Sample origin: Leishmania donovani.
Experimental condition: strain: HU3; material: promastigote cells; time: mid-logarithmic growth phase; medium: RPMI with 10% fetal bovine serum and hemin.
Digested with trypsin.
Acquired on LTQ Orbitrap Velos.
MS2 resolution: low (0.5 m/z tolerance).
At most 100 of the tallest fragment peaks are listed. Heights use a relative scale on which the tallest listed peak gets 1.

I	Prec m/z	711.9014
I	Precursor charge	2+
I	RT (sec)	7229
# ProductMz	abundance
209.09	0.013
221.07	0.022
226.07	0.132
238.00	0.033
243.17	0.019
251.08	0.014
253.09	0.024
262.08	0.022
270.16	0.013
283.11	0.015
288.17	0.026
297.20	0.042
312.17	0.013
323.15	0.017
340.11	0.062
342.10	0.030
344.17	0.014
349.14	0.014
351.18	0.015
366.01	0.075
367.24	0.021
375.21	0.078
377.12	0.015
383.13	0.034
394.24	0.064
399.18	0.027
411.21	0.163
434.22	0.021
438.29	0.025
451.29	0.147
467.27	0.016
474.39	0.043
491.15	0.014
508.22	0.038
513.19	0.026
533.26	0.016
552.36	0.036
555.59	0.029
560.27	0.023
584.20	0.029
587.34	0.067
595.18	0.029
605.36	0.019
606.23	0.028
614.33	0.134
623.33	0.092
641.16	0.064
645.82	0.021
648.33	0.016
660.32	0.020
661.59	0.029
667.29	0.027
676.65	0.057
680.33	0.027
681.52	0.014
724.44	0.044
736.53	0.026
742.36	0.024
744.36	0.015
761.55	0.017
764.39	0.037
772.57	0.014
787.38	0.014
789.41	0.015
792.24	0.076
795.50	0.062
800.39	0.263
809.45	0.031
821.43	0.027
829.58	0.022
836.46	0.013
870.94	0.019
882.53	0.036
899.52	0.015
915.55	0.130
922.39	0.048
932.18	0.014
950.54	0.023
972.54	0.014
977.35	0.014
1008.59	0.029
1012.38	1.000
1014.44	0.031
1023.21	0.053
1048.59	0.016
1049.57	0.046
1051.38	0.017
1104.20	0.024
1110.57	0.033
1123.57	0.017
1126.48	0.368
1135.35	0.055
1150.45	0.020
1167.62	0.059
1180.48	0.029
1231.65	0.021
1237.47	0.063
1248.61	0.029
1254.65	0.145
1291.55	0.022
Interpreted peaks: 288.17 y2 +LR | 375.21 y3 +S | 474.39 y4 +V | 587.34 y5 +L | 724.44 y6 +H | 795.50 y7 +A | 882.53 y8 +S | 1110.57 y10 +PM | 1167.62 y11 +G | 1048.59 b11 | 1248.61 b13 +SL | 513.19 a6
Proposed peptides:
1) AALGPMSAHLVSLR, very likely, 90%
Monoisotopic mass: 1421.7813 Da
Intensity explained: 10%
Order taken from the database: A1-L3, P5-M6